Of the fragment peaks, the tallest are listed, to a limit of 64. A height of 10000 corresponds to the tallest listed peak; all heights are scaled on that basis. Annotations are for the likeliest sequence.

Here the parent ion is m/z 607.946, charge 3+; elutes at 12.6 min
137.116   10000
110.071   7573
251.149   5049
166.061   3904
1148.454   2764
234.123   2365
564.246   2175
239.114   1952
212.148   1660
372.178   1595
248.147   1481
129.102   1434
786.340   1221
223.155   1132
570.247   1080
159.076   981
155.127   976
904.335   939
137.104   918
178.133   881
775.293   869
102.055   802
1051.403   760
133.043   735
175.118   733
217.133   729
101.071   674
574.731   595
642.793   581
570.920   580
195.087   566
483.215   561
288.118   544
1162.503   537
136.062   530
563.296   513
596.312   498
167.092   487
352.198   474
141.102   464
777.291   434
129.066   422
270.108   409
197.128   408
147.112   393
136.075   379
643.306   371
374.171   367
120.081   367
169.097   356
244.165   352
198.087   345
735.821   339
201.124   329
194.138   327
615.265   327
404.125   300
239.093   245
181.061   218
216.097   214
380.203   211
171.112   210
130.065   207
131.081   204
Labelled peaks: 155.127 = y1 | 212.148 = y2 | 372.178 = y3 | 615.265 = y5 | 775.293 = y6 | 904.335 = y7 | 1051.403 = y8 | 1148.454 = y9 | 574.731 = y9(2+) | 735.821 = y12(2+) | 786.340 = y13(2+) | 570.247 = y14(3+) | 251.149 = b2 | 352.198 = b3 | 137.116 = y1-18 | 194.138 = y2-18 | 483.215 = y4-18 | 223.155 = a2 | 270.108 = internal-TGE-18 | 288.118 = internal-TGE | 374.171 = internal-PFE | 404.125 = internal-EC[+57.0215]N | 102.055 = E immonium | 110.071 = H immonium | 120.081 = F immonium | 133.043 = C(cam) immonium
Shortlist:
* IHTGEK[+8.0142]PFEC[+57.0215]NEC[+57.0215]GK[+8.0142] - 99%
Mods: a heavy SILAC label on K6, carbamidomethylation on C10, carbamidomethylation on C13 and a heavy SILAC label on K15 | Calculated mass: 1820.8157 Da | Bond coverage: 11 of 14 | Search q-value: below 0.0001 | Measured neutral mass: 1820.816 Da | Stretches of unproven order: G4-K6, N11-E12

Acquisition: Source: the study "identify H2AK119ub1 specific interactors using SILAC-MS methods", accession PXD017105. Organism: Homo sapiens. Sample conditions: strain: HEK293T; material: nuclear extract pull-down; extract: mononucleosome pull-down, in-gel digest; bait: H2AK119ub1 mononucleosome and unmodified H2A mononucleosome mixed. Peptides were generated by digestion with trypsin. MS instrument: Q Exactive | fragmentation: HCD.